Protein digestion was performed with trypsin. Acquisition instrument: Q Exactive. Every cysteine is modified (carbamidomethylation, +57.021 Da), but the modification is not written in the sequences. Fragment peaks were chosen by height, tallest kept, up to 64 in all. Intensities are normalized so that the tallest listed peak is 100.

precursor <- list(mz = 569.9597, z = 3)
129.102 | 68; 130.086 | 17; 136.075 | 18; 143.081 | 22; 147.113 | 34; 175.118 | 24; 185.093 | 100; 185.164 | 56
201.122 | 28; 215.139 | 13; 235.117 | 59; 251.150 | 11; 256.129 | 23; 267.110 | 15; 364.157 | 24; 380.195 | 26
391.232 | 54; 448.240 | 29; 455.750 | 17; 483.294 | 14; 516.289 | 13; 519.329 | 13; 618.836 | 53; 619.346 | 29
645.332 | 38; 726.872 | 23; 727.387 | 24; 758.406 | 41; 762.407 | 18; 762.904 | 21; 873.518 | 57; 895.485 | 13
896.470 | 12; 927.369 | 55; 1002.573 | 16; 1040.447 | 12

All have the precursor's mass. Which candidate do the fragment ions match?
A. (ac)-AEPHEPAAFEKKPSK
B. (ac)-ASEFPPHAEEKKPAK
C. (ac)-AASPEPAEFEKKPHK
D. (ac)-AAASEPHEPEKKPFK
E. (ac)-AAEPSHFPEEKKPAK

D ((ac)-AAASEPHEPEKKPFK). Per candidate, the matched b and y ions number 1 for A, 1 for B, 3 for C, 10 for D and 3 for E.

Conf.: 99%
Peaks accounted for: 129.102 y1-H2O, 130.086 y1-NH3, 147.113 y1, 185.093 b2, 256.129 b3, 391.232 y3, 483.294 internal PEKK, 519.329 y4, 618.836 y10++, 726.872 y12++, 762.407 y13++, 762.904 y13++ isotope, 873.518 y7, 1002.573 y8